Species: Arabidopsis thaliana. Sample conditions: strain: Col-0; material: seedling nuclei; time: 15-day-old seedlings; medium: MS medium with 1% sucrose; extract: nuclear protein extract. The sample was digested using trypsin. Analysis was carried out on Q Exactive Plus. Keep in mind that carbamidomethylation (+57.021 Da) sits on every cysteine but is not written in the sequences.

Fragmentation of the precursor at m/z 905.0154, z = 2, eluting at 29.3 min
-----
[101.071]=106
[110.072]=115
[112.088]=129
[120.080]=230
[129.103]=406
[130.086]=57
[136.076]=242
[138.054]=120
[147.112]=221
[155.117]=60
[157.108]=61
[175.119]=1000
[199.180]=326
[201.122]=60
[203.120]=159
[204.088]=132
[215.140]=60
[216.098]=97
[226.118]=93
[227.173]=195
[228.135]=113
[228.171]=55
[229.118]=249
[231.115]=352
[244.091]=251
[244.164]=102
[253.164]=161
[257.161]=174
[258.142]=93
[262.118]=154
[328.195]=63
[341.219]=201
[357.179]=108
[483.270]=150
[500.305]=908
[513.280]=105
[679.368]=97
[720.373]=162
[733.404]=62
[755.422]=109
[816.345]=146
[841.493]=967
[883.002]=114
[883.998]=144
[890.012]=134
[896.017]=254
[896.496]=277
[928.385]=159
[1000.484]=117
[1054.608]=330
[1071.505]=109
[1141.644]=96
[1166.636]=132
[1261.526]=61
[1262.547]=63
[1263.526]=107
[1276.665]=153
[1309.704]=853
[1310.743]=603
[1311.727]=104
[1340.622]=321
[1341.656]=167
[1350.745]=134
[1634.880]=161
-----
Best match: VMLRPASPGTGVIAGGAVR - 90%
Modifications: none
Molecular formula: C78H137N25O22S
Monoisotopic mass: 1808.0091 Da
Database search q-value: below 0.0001
Labelled peaks: [(175.119, "y1 +R"), (1054.608, "y12"), (1141.644, "y13 +S"), (1309.704, "y15 +PA"), (733.404, "y16++ +R"), (231.115, "b2 +VM"), (500.305, "b4 +LR"), (755.422, "b7 +PAS"), (1166.636, "b12"), (1350.745, "b14 +IA"), (1634.880, "b18"), (157.108, "y1-H2O"), (257.161, "y2-NH3"), (328.195, "y3-NH3"), (513.280, "y6-NH3"), (483.270, "b4-NH3"), (203.120, "a2"), (896.017, "parent-H2O++"), (896.496, "parent-NH3++"), (216.098, "int. GTG"), (228.135, "int. GAV"), (258.142, "int. TGV"), (341.219, "int. GVIA"), (112.088, "imm(R-NH3)")]